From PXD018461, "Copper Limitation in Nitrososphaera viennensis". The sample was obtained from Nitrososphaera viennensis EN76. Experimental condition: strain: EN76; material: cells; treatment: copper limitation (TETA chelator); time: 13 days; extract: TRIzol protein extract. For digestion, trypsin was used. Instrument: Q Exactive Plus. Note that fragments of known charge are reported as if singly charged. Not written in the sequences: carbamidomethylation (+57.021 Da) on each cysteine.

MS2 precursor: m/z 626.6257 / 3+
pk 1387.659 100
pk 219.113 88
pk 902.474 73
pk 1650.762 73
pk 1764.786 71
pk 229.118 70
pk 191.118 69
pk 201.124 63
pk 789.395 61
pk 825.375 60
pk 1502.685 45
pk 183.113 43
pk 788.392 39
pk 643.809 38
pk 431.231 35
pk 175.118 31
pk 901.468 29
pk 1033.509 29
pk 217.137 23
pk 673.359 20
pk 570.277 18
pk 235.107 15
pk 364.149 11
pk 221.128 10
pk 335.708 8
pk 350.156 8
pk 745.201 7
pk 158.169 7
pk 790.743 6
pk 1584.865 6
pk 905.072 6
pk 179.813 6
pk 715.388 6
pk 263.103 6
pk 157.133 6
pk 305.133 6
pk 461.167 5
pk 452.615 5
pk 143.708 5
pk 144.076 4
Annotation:
  175.12 y1 +R
  431.23 y8++
  570.28 y10++ +YD
  643.81 y11++ +F
  1387.66 y12 +T
  1502.69 y13 +D
  825.38 y14++ +F
  1764.79 y15 +D
  229.12 b2 +LD
  715.39 y7-NH3
  201.12 a2
  235.11 internal DF-CO
  263.10 internal DF
  364.15 internal FDT
Possible peptides:
#1 LDFDTFYDESGSIGRR - 0.99
Formula: C82H120N22O29
Calculated mass: 1876.8592 Da
Mass error: -2.1 ppm
Bond coverage: 8 of 15
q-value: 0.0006
From protein: glycine--tRNA ligase (glyS, A0A060HNI3)
Neutral mass: 1876.855 Da